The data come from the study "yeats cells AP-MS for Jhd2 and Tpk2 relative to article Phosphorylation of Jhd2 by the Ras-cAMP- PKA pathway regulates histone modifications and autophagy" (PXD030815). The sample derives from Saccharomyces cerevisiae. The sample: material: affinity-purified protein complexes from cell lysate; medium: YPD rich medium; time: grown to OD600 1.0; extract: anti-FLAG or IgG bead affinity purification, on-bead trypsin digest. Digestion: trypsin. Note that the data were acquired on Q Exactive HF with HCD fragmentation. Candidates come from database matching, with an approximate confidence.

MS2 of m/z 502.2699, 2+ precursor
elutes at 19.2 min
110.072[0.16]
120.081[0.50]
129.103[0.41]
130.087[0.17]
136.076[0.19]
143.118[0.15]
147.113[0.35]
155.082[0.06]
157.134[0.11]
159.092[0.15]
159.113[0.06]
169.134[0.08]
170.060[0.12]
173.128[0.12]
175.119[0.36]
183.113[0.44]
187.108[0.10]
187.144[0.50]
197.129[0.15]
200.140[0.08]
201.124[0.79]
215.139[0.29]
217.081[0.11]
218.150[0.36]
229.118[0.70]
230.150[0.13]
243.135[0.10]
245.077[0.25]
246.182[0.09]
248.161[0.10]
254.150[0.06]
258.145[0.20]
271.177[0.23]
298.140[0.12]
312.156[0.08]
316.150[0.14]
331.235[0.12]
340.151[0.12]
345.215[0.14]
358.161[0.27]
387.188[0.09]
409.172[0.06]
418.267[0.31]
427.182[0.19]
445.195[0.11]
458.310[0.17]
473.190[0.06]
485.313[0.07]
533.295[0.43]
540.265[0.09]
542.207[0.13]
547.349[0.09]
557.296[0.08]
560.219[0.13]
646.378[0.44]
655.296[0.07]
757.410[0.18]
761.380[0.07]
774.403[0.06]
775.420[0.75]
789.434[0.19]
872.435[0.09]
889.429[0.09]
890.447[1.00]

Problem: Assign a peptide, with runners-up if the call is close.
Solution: LDELDSIAK (almost certain, 99%)

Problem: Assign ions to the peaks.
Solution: [(129.103, "y1-18"), (130.087, "y1-17"), (147.113, "y1"), (200.140, "y2-18"), (201.124, "a2"), (215.139, "EL-28 internal"), (217.081, "DE-28 internal"), (218.150, "y2"), (229.118, "b2"), (243.135, "EL internal"), (245.077, "DE internal"), (258.145, "y5-18^2"), (298.140, "LDS-18 internal"), (316.150, "LDS internal"), (331.235, "y3"), (340.151, "b3-18"), (358.161, "b3"), (387.188, "DSIA internal"), (418.267, "y4"), (445.195, "ELDS internal"), (473.190, "DELD internal"), (533.295, "y5"), (646.378, "y6"), (655.296, "b6-18"), (757.410, "y7-18"), (775.420, "y7"), (872.435, "y8-18"), (890.447, "y8")]

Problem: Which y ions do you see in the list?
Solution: y1, y2, y3, y4, y5, y6, y7 and y8.

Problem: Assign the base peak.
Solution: For m/z 890.447, the assignment is y8: the last 8 residues (DELDSIAK), charge 1+.

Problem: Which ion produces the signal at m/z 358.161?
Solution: Identity of m/z 358.161: b3 - the first 3 residues (LDE), charge 1+.

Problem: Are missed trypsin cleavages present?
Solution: None were missed.